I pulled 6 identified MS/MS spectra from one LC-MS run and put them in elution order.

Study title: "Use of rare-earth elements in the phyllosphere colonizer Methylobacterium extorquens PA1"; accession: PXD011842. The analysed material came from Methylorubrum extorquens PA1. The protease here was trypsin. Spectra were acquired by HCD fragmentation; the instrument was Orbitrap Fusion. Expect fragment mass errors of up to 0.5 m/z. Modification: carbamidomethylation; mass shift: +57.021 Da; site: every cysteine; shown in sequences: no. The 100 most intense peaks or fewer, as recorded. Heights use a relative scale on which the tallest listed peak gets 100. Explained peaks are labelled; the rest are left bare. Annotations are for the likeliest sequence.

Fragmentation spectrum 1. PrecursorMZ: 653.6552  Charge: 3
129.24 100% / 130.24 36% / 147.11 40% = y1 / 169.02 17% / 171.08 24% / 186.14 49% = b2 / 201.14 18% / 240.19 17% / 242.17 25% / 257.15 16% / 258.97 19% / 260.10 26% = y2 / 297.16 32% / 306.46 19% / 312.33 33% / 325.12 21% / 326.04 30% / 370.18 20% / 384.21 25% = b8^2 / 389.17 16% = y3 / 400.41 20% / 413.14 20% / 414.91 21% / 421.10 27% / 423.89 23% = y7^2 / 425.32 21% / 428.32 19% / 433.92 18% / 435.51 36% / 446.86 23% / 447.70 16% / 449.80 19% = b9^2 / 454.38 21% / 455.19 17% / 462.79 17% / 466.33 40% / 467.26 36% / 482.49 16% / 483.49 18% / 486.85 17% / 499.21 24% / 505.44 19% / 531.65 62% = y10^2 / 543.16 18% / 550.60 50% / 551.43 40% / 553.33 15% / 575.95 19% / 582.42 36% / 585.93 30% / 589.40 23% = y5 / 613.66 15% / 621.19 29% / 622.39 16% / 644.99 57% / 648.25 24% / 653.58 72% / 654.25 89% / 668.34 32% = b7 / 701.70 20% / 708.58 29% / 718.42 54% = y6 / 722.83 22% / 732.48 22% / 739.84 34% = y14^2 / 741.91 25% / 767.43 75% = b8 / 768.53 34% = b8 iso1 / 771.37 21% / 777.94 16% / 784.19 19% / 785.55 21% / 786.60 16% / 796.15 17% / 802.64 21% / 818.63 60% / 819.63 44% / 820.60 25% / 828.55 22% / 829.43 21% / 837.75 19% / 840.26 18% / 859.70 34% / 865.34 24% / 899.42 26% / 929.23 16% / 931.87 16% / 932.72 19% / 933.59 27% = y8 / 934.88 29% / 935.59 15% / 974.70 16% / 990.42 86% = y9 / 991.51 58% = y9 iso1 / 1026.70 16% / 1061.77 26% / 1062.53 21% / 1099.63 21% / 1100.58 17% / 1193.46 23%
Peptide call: GKPAQDAVMAGSQEEAELK
Match probability: 0.99
Modified residues: none
Share of listed intensity explained: 24%
Cleavages seen: 13 of 18

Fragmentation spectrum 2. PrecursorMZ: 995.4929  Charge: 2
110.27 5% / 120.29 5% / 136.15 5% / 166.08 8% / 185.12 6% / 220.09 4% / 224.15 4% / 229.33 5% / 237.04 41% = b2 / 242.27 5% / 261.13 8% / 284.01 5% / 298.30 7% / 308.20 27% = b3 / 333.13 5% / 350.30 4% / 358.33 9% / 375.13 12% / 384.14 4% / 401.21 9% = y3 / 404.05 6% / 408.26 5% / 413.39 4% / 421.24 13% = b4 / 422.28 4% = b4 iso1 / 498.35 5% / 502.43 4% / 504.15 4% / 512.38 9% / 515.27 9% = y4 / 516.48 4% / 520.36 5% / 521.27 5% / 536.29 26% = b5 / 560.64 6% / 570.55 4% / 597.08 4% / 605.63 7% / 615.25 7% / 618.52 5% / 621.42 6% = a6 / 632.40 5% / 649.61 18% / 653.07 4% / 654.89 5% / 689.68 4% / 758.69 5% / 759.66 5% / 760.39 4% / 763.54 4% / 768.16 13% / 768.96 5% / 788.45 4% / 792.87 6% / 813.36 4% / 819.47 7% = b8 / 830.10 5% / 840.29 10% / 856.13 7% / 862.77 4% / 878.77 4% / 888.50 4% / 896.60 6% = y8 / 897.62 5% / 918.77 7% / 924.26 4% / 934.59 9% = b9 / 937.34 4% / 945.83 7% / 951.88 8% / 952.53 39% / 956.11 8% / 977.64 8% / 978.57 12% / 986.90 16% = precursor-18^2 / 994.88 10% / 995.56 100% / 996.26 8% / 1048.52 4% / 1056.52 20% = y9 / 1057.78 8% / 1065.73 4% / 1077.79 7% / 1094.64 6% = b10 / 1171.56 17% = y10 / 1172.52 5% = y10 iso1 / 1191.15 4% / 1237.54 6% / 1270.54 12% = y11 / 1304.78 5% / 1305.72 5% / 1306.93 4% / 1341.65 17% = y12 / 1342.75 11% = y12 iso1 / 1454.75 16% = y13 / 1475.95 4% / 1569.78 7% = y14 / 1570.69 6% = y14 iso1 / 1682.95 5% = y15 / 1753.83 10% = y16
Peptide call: VHAIDIAVDCGPQVNPER
Match probability: 0.99
Modified residues: only the fixed ones
Share of listed intensity explained: 35%
Cleavages seen: 11 of 17

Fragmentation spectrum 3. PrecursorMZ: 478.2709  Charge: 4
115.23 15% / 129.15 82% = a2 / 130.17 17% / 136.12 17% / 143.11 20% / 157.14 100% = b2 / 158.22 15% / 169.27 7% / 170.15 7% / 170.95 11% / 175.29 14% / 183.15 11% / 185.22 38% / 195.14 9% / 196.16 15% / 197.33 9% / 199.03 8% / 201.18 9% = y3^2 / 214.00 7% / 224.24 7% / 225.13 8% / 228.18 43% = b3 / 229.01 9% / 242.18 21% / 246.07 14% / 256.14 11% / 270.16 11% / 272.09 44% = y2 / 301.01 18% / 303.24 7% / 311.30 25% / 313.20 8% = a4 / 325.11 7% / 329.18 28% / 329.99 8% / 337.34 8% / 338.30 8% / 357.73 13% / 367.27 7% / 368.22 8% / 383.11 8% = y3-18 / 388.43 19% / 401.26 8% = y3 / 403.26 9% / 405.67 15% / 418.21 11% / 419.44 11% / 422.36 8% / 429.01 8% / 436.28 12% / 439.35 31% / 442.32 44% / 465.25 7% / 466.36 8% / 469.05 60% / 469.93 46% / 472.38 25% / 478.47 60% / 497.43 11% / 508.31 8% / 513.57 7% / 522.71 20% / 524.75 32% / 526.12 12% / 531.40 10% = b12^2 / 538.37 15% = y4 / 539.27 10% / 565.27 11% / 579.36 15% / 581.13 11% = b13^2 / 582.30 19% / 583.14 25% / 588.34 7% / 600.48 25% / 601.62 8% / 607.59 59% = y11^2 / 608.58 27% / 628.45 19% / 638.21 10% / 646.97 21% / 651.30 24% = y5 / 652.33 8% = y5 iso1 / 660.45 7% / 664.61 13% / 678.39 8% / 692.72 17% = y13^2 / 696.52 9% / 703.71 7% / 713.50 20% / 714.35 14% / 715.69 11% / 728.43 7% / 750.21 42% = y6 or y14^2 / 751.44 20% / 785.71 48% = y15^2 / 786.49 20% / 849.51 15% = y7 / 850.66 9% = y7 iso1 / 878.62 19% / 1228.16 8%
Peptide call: GVALADGIGLGHVVLHEPR
Match probability: 0.99
Modified residues: none
Share of listed intensity explained: 31%
Cleavages seen: 11 of 18

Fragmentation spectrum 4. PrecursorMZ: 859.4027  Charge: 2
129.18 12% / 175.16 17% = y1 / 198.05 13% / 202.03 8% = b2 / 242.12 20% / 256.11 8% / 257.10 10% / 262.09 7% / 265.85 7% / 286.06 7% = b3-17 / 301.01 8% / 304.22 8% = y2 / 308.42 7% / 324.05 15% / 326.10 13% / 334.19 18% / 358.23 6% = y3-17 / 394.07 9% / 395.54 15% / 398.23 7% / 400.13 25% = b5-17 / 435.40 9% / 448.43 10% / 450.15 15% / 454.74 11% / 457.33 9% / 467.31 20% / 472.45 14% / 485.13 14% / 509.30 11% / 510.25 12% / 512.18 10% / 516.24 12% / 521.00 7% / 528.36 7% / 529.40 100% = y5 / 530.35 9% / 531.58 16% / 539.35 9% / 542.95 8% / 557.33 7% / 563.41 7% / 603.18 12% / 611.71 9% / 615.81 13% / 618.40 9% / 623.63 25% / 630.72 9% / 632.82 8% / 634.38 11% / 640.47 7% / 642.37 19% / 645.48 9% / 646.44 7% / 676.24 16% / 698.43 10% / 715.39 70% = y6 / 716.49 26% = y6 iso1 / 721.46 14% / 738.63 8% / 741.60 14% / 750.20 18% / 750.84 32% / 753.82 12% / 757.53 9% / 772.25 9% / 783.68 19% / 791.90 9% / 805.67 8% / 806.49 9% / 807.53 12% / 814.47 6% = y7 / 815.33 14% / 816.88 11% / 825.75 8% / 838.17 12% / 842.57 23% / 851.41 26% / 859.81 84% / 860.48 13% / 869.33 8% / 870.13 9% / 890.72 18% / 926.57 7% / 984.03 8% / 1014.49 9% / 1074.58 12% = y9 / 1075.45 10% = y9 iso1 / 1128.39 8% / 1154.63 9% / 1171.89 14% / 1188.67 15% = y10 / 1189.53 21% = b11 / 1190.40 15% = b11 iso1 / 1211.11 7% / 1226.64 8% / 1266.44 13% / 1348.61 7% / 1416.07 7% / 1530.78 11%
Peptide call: SNTGGLNEMVWGPAER
Match probability: 0.99
Modified residues: none
Share of listed intensity explained: 25%
Cleavages seen: 8 of 15

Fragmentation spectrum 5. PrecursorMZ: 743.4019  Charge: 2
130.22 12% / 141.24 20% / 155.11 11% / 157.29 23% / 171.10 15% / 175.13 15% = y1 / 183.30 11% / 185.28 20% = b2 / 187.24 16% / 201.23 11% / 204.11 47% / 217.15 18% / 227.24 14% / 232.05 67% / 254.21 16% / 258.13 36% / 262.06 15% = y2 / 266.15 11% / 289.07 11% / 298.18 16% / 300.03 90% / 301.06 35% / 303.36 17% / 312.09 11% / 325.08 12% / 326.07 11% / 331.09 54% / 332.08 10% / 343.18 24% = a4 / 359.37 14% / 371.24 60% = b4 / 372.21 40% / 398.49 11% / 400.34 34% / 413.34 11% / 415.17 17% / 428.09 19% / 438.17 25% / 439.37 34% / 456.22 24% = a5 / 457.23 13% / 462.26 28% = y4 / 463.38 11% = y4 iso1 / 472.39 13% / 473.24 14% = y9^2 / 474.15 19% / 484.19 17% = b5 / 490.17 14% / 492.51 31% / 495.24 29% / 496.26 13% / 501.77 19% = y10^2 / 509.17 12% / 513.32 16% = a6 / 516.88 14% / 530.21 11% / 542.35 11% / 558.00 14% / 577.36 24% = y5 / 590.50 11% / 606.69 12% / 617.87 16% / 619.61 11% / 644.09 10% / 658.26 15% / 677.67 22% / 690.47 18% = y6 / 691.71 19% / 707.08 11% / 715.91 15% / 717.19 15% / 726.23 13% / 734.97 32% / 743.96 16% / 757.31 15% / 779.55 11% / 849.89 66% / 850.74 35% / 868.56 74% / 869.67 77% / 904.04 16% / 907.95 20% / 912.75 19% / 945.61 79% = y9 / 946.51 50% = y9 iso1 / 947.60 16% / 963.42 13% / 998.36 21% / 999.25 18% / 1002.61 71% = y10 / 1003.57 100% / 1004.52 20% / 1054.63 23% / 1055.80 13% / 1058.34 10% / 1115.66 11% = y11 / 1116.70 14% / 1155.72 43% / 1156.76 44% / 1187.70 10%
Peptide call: LADALGPGTLDSLSR
Match probability: 0.99
Modified residues: none
Share of listed intensity explained: 21%
Cleavages seen: 9 of 14

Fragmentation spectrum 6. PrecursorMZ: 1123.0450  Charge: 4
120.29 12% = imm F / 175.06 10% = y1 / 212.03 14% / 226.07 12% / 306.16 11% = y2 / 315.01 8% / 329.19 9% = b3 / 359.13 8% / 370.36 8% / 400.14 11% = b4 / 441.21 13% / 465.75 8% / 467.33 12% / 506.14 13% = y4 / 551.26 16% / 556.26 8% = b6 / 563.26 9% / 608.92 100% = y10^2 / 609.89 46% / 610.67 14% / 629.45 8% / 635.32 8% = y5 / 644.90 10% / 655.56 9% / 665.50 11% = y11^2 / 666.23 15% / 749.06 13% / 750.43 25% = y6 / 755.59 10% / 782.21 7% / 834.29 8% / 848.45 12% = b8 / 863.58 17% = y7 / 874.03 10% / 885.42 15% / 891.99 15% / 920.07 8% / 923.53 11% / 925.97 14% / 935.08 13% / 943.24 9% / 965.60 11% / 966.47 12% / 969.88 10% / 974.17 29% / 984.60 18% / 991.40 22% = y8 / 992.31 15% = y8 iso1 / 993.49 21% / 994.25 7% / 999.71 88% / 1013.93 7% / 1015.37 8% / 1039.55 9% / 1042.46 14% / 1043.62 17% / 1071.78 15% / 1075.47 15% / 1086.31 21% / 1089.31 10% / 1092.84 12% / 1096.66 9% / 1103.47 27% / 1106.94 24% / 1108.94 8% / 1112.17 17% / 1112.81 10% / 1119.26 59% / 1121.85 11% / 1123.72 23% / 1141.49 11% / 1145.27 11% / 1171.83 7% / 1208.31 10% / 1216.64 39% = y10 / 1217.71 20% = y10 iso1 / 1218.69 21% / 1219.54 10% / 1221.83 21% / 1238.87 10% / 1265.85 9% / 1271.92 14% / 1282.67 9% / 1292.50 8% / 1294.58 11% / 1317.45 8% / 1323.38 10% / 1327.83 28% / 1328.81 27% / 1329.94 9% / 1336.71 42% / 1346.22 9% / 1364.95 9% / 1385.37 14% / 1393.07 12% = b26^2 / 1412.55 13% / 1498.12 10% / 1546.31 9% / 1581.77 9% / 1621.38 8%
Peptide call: QEAAGVYEQGGRPELAESERAEAEIIQTFLPQQLDEAEMR
Match probability: 0.90
Modified residues: none
Share of listed intensity explained: 23%
Cleavages seen: 14 of 39